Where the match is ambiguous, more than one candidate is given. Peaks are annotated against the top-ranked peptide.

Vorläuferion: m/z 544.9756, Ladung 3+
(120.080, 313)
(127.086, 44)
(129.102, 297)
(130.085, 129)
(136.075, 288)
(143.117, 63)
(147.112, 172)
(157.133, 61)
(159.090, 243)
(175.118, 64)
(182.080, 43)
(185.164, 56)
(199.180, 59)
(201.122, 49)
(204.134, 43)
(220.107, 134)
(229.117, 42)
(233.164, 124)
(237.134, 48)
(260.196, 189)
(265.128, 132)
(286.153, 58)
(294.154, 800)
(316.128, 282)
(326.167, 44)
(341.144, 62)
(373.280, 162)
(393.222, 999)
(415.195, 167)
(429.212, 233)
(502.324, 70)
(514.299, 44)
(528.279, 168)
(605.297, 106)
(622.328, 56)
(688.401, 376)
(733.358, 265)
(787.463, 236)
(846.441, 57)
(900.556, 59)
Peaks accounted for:
147.112 → y1 +K
260.196 → y2 +I
373.280 → y3 +L
502.324 → y4 +E
688.401 → y5 +W
787.463 → y6 +V
900.556 → y7 +L
294.154 → b2 +(cam)-VH
393.222 → b3 +V
605.297 → b5 +PD
733.358 → b6 +Q
846.441 → b7 +L
130.085 → y1-NH3
129.102 → a1
237.134 → int HV
286.153 → int VW
316.128 → int WE
341.144 → int PDQ
415.195 → int VWE
429.212 → int WEL
528.279 → int LVWE
159.090 → immonium W
Best candidate: (cam)-VHVPDQLVWELIK
Reliability: 45%
Other candidates: VH(cam)VPDQLVWELIK (25%)
Measured neutral mass: 1631.905 Da

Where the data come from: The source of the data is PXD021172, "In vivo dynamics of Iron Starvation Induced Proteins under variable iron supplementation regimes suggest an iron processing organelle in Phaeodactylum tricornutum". Sample species: Phaeodactylum tricornutum. Conditions of this sample: material: cells. The digest was prepared with trypsin. Spectrometer: Q Exactive Plus.